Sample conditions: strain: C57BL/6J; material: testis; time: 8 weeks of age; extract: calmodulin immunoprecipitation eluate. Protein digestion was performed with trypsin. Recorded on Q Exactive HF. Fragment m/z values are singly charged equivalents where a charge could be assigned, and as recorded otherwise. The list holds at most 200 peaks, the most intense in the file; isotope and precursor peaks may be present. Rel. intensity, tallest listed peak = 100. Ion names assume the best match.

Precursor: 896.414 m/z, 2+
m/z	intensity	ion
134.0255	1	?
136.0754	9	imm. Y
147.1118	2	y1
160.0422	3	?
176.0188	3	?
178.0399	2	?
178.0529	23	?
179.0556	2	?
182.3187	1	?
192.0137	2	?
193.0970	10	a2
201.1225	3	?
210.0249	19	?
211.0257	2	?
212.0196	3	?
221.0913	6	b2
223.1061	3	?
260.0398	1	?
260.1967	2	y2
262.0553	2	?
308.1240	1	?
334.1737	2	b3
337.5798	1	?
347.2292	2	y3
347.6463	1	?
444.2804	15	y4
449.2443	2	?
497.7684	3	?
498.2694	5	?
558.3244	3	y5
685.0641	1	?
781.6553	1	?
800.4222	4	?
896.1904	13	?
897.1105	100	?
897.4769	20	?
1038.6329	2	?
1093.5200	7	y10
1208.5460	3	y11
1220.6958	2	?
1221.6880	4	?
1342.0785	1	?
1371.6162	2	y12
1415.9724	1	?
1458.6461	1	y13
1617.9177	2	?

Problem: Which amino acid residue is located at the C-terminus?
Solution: K, that is, lysine.

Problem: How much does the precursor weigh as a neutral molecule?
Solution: 1790.813 Da [(m/z − 1.00728) × 2].

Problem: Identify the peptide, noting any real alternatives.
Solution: GYISYDGSNNYNPSLK (0.99)

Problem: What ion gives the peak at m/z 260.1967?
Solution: That peak, m/z 260.1967, is y2: the last 2 residues (LK), charge 1+.